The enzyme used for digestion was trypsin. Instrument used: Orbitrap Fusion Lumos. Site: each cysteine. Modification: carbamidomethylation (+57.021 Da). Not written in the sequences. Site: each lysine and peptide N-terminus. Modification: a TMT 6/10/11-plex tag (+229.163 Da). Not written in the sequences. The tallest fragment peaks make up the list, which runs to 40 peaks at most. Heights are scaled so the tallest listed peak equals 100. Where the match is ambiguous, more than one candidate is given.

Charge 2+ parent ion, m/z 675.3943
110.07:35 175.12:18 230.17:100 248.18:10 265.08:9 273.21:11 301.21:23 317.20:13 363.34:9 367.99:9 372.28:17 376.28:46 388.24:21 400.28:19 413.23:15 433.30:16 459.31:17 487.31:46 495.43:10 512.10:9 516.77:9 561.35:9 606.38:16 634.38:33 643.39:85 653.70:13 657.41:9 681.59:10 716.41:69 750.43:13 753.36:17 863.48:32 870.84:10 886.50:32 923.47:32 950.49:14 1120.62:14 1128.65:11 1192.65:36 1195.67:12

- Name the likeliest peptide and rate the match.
  SAVFPGEGK
Confidence: secure, 99%

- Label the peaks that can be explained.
  230.17 [tag ion], 317.20 [b1], 376.28 [y1], 388.24 [b2], 433.30 [y2], 459.31 [a3], 487.31 [b3], 606.38 [a4], 634.38 [b4], 716.41 [y5], 863.48 [y6]

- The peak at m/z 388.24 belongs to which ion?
  m/z 388.24: b2, the first 2 residues (SA), charge 1+.

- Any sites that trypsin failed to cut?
  Missed sites: 0.

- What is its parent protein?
  Pleckstrin homology domain containing A6 (PLEKHA6, A0ABI7Z532), residues 965 to 973.

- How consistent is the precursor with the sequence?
  The error is -1.2 ppm relative to the theoretical m/z of 675.3951.